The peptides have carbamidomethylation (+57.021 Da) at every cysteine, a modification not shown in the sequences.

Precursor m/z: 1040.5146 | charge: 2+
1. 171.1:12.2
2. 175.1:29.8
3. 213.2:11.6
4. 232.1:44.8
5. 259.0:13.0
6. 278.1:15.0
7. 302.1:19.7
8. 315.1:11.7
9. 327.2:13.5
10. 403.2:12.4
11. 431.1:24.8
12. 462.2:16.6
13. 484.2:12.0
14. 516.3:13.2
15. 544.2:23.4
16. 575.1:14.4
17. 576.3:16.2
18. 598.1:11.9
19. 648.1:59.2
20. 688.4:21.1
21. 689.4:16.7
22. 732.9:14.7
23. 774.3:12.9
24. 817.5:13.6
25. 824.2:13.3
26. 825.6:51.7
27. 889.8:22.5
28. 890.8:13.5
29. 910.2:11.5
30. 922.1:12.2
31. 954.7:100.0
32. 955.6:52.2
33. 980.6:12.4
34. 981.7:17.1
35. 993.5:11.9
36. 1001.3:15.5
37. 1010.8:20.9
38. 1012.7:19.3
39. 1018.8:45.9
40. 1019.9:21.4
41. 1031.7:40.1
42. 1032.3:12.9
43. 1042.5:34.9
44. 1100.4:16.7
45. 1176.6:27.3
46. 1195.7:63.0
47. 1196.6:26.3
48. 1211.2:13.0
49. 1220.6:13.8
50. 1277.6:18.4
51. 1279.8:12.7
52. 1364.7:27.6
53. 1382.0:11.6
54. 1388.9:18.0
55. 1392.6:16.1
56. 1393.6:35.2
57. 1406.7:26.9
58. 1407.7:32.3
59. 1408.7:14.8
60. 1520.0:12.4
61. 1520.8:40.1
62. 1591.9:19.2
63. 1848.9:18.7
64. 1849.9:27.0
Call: GDEEIIETGRYEILTEGR, almost certain
Modified residues: none; Formula: C88H142N24O34; Monoisotopic mass: 2079.0120 Da; Mass error: +1.3 ppm; Cleavages seen: 11 of 17; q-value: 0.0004; Order taken from the database: G1-D2, I6-E7, T8-R10, T15-E16
Peak labels: 175.1 y1 | 232.1 y2 | 302.1 b3 | 403.2 a4 | 431.1 b4 | 462.2 y4 | 516.3 a5 | 544.2 b5 | 648.1 y11++ | 688.4 y6 | 817.5 y7 | 825.6 y14++ | 954.7 y16++ | 980.6 y8 | 1031.7 precursor-H2O++ | 1176.6 y10-NH3 | 1277.6 y11-NH3 | 1364.7 a12 | 1392.6 b12 | 1406.7 y12-NH3 | 1848.9 b16

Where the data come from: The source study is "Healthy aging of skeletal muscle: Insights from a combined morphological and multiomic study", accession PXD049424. Taxonomy: Homo sapiens. Label-free proteomic profiling of healthy human skeletal muscle biopsies from two groups, to describe molecular differences in muscle under physiological conditions. The proteomes of the two groups were compared as part of a combined morphological, transcriptomic and proteomic study. Experimental condition: material: skeletal muscle biopsy; clinical group: healthy (no neuromuscular disorder); extract: whole tissue protein lysate, tryptic digest. Peptides were generated by digestion with trypsin. Instrument: Orbitrap Fusion Lumos (fragmentation by HCD). The fragment scans are low resolution (about ±0.5 m/z).